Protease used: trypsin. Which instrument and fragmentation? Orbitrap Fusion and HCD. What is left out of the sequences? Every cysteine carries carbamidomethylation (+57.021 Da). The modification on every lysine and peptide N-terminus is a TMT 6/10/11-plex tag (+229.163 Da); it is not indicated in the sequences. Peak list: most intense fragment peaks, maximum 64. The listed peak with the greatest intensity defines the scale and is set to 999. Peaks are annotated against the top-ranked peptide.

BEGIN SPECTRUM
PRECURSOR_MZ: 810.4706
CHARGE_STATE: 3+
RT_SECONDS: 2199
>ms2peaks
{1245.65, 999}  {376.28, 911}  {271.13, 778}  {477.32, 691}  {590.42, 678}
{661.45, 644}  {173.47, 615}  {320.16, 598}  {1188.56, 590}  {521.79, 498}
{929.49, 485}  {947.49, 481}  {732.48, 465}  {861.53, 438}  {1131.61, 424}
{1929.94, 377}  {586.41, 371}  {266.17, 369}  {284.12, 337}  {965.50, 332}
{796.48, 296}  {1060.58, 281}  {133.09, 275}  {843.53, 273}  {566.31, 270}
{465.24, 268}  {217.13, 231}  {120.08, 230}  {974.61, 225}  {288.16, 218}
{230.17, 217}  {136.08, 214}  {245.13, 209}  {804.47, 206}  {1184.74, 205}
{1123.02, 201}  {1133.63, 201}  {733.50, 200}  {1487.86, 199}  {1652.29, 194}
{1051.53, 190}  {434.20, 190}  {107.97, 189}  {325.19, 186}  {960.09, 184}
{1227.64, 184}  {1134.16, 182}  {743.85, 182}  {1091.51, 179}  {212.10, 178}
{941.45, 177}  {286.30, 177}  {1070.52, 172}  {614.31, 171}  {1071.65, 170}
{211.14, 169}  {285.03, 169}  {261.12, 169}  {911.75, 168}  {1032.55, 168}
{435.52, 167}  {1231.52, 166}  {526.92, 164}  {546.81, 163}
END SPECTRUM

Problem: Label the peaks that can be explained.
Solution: 376.28 [y1 +K], 477.32 [y2 +T], 661.45 [y4 +AL], 732.48 [y5 +A], 861.53 [y6 +E], 974.61 [y7 +L], 1184.74 [y9 +PL], 947.49 [b7], 1060.58 [b8 +L], 1131.61 [b9 +A], 1245.65 [b10 +N], 929.49 [b7-H2O], 1227.64 [b10-H2O], 804.47 [p-H2O^3], 230.17 [whole tag]

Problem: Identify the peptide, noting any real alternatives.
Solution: TLEADSTLANPLLEAALTK - secure

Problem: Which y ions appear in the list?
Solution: y1, y2, y4, y5, y6, y7 and y9.

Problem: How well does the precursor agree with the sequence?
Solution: The calculated m/z equals 810.4683; accordingly, the error equals +2.8 ppm.

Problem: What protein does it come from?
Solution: Uncharacterized protein (CHLRE_17g728150v5, A8J6T1), residues 115 to 133.

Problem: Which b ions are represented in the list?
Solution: b7, b8, b9 and b10.